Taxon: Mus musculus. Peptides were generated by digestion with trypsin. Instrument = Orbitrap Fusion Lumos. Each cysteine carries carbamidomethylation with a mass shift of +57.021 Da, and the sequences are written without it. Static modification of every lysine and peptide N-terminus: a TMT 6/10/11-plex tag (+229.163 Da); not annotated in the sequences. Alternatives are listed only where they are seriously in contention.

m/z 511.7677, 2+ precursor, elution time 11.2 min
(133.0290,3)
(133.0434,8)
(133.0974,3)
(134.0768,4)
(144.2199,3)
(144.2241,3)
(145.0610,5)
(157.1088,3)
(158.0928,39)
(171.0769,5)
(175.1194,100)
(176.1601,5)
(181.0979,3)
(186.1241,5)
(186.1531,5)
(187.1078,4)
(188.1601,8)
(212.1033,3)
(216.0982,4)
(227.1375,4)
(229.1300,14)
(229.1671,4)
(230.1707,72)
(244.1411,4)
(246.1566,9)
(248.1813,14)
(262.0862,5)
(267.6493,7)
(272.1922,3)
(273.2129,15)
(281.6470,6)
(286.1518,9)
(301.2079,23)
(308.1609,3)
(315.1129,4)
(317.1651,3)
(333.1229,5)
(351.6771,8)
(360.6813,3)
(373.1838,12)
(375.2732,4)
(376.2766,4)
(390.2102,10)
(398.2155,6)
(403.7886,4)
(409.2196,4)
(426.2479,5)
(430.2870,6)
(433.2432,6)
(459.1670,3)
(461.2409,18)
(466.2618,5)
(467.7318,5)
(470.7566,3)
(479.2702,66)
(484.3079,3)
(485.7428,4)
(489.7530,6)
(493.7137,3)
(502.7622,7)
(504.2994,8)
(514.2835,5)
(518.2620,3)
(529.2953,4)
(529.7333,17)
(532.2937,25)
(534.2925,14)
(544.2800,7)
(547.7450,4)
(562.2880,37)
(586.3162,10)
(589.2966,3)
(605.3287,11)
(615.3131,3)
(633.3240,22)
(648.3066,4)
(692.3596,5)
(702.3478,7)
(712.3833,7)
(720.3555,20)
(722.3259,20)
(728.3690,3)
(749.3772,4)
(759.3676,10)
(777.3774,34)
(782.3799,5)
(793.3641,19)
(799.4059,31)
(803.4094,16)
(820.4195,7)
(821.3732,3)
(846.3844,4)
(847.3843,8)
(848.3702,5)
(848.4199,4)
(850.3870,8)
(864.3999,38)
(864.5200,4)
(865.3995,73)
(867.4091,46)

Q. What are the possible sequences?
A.
1) ACTASGAR	very high, 99%

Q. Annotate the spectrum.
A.
imm C(cam) 133.0434
y1-H2O 157.1088
y1-NH3 158.0928
y1 175.1194
int ASG 216.0982
y2-NH3 229.1300
whole tag 230.1707
y2 246.1566
a1 273.2129
y3-NH3 286.1518
b1 301.2079
int CTA-H2O 315.1129
int CTA 333.1229
y4-NH3 373.1838
y4 390.2102
a2 433.2432
b2 461.2409
parent-H2O 2+ 502.7622
a3 534.2925
b3-H2O 544.2800
b3 562.2880
a4 605.3287
b4-H2O 615.3131
b4 633.3240
a5 692.3596
b5-H2O 702.3478
b5 720.3555
y7 722.3259
b6-H2O 759.3676
b6 777.3774
a7 820.4195
b7 848.4199

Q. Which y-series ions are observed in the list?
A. y1, y2, y4 and y7.

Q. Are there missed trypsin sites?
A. Zero.

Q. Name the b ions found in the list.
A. b1, b2, b3, b4, b5, b6 and b7.